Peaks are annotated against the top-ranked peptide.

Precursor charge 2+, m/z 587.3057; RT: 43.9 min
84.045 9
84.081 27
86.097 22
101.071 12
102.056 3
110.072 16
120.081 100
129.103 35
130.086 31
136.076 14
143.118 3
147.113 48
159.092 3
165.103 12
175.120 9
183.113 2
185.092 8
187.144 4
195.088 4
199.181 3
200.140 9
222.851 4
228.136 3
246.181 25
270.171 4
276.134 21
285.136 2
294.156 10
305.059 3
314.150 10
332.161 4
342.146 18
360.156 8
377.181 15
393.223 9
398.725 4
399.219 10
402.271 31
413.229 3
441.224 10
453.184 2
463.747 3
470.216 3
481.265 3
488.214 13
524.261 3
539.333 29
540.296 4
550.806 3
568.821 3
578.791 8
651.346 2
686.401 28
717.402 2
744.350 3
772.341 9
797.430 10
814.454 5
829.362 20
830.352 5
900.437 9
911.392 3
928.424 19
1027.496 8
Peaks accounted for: {"120.081": "imm F", "147.113": "y1+", "129.103": "y1-H2O+", "402.271": "y4+", "130.086": "y1-NH3+", "539.333": "y5+", "686.401": "y6+", "84.081": "imm K-NH3", "246.181": "y2+", "276.134": "int(FQ)", "829.362": "b7+", "928.424": "b8+", "342.146": "b3-H2O+", "110.072": "imm H", "377.181": "int(TFQ)", "488.214": "b4+", "101.071": "imm Q", "797.430": "y7-NH3+", "294.156": "int(HGV)", "441.224": "int(FHGV)", "399.219": "y7-NH3++", "84.045": "a1+", "900.437": "a8+", "393.223": "int(HGVV)", "772.341": "b6+", "578.791": "parent-NH3++", "360.156": "b3+", "1027.496": "b9+", "185.092": "a2+", "814.454": "y7+", "195.088": "int(HG)", "332.161": "a3+", "270.171": "y5++", "481.265": "y8++", "744.350": "a6+", "470.216": "int(QFHG)", "285.136": "int(FH)"}
Assignment: (pyro)-QTFQFHGVVK (99%)
Modifications: cyclisation to pyroglutamate on the N-terminus | Molecular formula: C56H80N14O14 | Calculated mass: 1172.5978 Da | Precursor mass error: -0.8 ppm | Explained intensity: 82% | Species: Sordaria macrospora | Measured neutral mass: 1172.597 Da | Order taken from the database: Q1-T2

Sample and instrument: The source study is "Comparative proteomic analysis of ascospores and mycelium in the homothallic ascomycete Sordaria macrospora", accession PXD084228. The material is from Sordaria macrospora. Mycelium (liquid SWG, 4 days) or ascospores (solid SWG, 9-12 days) ground in liquid nitrogen, lysed; 12% SDS-PAGE lanes cut into 6 slices, in-gel digestion, C18 STAGE tips; nanoLC C18 on Q Exactive HF, data-dependent top-10 HCD. Experimental condition: genotype: wild type; medium: SWG medium. The protease here was trypsin. MS2 spectra: HCD, acquired on Q Exactive HF.